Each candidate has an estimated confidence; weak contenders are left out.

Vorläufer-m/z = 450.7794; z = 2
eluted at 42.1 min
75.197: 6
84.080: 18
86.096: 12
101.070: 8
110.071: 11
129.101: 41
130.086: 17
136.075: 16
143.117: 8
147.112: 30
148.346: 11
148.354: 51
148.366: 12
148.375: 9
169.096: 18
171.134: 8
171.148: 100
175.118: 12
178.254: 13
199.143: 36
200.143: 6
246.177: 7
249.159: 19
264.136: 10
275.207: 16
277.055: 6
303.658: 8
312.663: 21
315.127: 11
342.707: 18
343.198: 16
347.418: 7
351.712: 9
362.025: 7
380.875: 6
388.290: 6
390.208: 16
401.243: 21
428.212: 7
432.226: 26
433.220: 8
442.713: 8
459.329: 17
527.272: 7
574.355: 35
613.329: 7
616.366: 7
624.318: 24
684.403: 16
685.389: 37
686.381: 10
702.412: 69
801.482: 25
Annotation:
147.112  y1
275.207  y2
388.290  y3
459.329  y4
574.355  y5
702.412  y6
351.712  y6++
801.482  y7
401.243  y7++
199.143  b2
129.101  y1-H2O
130.086  y1-NH3
684.403  y6-H2O
685.389  y6-NH3
342.707  y6-H2O++
343.198  y6-NH3++
171.148  a2
315.127  QDA internal
428.212  QDAL internal
84.080  immonium K-NH3
86.096  immonium L/I
101.070  immonium Q
Proposed peptide: VVQDALKK - 99%
Chemical formula: C40H73N11O12
Precursor error: +0.3 ppm
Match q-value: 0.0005
Precursor neutral mass: 899.544 Da

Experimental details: Experimental condition: organism: Saccharomyces cerevisiae. The digest was prepared with trypsin. Fragmentation: HCD.